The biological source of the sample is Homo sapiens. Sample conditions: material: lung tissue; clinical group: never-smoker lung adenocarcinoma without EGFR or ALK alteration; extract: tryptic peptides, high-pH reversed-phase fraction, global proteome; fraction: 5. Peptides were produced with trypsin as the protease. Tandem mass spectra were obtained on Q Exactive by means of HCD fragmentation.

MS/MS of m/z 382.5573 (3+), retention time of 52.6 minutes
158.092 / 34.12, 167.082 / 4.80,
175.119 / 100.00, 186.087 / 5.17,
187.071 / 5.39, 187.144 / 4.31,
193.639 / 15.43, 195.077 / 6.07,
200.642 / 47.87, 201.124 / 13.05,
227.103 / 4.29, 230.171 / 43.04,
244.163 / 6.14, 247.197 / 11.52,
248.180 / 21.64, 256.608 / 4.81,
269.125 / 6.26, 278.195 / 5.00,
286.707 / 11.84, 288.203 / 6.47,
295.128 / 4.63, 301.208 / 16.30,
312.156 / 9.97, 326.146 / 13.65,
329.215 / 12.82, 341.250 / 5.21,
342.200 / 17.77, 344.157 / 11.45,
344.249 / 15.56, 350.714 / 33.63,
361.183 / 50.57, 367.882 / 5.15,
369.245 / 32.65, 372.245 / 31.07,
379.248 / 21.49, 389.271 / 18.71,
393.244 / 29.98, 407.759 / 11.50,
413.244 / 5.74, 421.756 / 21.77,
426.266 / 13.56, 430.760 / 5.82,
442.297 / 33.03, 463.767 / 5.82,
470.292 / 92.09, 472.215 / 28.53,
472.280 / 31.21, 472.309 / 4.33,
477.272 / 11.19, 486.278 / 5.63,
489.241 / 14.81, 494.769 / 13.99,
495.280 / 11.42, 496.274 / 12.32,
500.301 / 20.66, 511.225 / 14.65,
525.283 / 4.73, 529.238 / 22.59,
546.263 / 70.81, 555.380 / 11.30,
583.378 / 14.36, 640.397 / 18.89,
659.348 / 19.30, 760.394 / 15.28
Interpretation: [TMT6plex]-RTLGQGER
Est. probability: 0.99
Modified residues: a TMT 6/10/11-plex tag on the N-terminus; Elemental formula: C44[13C]4H85N16[15N]O15; Calculated monoisotopic mass: 1144.6516 Da; Precursor error: -1.3 ppm; Bond coverage: 7 of 7; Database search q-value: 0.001; Protein: Pleckstrin homology domain-containing family A member 7 (PLEKHA7, Q6IQ23); Position in protein: 1093-1100; Taxon: Homo sapiens; Neutral mass: 1144.650 Da; Residues the ladder does not order: none
Ion assignments: 175.119 (y1), 361.183 (y3), 489.241 (y4), 546.263 (y5), 659.348 (y6), 760.394 (y7), 193.639 (b1^2+), 244.163 (b2^2+), 329.215 (b4^2+), 393.244 (b5^2+), 421.756 (b6^2+), 486.278 (b7^2+), 158.092 (y1-17), 344.157 (y3-17), 472.215 (y4-17), 529.238 (y5-17), 470.292 (b2-17), 583.378 (b3-17), 640.397 (b4-17), 413.244 (b6-17^2+), 477.272 (b7-18^2+), 186.087 (internal GQ), 187.071 (internal GE), 230.171 (tag ion)